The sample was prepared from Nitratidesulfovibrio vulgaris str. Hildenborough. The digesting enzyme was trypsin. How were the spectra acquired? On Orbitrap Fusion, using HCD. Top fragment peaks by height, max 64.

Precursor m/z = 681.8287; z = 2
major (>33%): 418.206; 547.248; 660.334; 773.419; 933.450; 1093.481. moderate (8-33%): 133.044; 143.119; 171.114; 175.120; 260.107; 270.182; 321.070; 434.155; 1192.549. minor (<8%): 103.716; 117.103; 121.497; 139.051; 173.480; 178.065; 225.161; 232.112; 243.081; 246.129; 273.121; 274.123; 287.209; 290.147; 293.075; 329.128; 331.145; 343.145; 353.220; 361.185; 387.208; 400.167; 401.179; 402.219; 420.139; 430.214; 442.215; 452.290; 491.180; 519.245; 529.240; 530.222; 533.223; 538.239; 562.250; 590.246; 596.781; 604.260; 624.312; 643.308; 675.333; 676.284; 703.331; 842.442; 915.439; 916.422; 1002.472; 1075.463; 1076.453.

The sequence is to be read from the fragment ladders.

The precursor at m/z 681.8287, charge 2+, has a neutral mass of 1361.643 Da.

y ladder as read from the C-terminus, with water plus a proton (19.018) as the base:
y1 175.120: +156.102 = R
y2 290.147: +115.027 = D
y3 361.185: +71.038 = A
y4 418.206: +57.021 = G
y5 547.248: +129.042 = E
y6 660.334: +113.086 = L/I
y7 773.419: +113.085 = L/I
y8 933.450: +160.031 = C(+57.02)
y9 1093.481: +160.031 = C(+57.02)
y10 1192.549: +99.068 = V
How far from the last y ion to MH+? 170.10 = a gap (could be A + V, or G + L/I, in either order)

Start at 1.007 (a proton) and follow the b series from the N-terminus:
b2 171.114: +170.107 = a gap (could be A + V, or G + L/I, in either order)
b3 270.182: +99.068 = V
b4 430.214: +160.032 = C(+57.02)
b5 590.246: +160.032 = C(+57.02)
b6 703.331: +113.085 = L/I
b? 1002.472: +299.141 = an unread stretch
The whole peptide (MH+ - H2O) lies 342.17 above the last b ion, matching a gap (could be R + W, in either order)

Sequence with mass gaps: [170.107 Da]VC[Carbamidomethyl]C[Carbamidomethyl]LLEGADR. L stands for leucine or isoleucine, which have the same mass.

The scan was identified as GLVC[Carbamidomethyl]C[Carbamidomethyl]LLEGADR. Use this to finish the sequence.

GL weighs 170.106, for the gap of 170.107.
The peptide's calculated mass is 1361.643 Da.

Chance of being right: 0.99
Ion assignments:
- y9, 1093.481
- y8, 933.450
- y5, 547.248
- y6, 660.334
- y7, 773.419
- y4, 418.206
- a2, 143.119
- b2, 171.114
- y10, 1192.549
- y1, 175.120
- internal C[Carbamidomethyl]C[Carbamidomethyl]L, 434.155
- b3, 270.182
- internal C[Carbamidomethyl]C[Carbamidomethyl], 321.070
- internal VC[Carbamidomethyl], 260.107
- imm. C(cam), 133.044
- y9-H2O++, 538.239
- y2, 290.147
- y9-NH3, 1076.453
- y5-H2O, 529.240
- internal VC[Carbamidomethyl]C[Carbamidomethyl], 420.139
- y8-NH3, 916.422
- internal VC[Carbamidomethyl]-CO, 232.112
- y9-H2O, 1075.463
- y3, 361.185
- b9, 1002.472
- b4, 430.214
- internal C[Carbamidomethyl]L, 274.123
- internal C[Carbamidomethyl]C[Carbamidomethyl]-CO, 293.075
- internal LVC[Carbamidomethyl]C[Carbamidomethyl], 533.223
- y5-NH3, 530.222
- b6, 703.331
- b5, 590.246
- y2-NH3, 273.121
- y10++, 596.781
- internal C[Carbamidomethyl]LL, 387.208
- a6, 675.333
- internal C[Carbamidomethyl]L-CO, 246.129
- y8-H2O, 915.439
- y4-NH3, 401.179
- y6-NH3, 643.308
- a4, 402.219
- a5, 562.250